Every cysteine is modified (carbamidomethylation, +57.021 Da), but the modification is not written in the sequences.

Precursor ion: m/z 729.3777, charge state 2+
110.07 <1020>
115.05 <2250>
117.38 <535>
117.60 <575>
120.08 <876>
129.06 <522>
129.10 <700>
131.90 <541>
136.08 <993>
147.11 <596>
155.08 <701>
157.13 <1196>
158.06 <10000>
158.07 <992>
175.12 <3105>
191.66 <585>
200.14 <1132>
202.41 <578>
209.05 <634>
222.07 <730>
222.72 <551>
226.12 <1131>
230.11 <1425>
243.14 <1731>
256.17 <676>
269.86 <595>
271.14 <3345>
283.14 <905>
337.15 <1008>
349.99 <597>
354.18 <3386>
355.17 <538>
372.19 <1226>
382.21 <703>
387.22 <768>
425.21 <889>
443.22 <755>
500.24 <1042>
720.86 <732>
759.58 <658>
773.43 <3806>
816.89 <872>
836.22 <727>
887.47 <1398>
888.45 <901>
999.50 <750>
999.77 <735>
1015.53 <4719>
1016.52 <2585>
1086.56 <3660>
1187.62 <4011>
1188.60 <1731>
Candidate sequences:
1. [Carbamyl]-NITAGANPMEIKR: 90%
Modified residues: carbamylation on the N-terminus
Theoretical neutral mass: 1456.7456 Da
Precursor mass error: -3.3 ppm
Matched intensity: 62%
Bond coverage: 8 of 12
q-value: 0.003
Fragment matches: y1 +R at 175.12, y6 at 773.43, y6^2+ at 387.22, y7 +N at 887.47, y9 +GA at 1015.53, y10 +A at 1086.56, y11 +T at 1187.62, b1 +[Carbamyl]-N at 158.06, b2 +I at 271.14, b3 +T at 372.19, b4 +A at 443.22, b5 +G at 500.24, b3-18 at 354.18, b4-18 at 425.21, a2 at 243.14, precursor-17^2+ at 720.86, AG internal at 129.06, TAG internal at 230.11, ANP internal at 283.14

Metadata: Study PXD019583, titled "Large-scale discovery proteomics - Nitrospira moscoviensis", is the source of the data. Sample source (organism): Nitrospira moscoviensis. Recorded for this sample: run type: fraction series; strain: M-1; genome: NZ_CP011801.1; material: cells; medium: NOB mineral salts medium with nitrite; setting: membrane bioreactor, steady state; extract: soluble protein fraction, high pH reversed-phase fractionated; fraction: high pH fraction 4. Enzyme used for proteolysis: trypsin. The mass spectrometer used for acquisition was Q Exactive.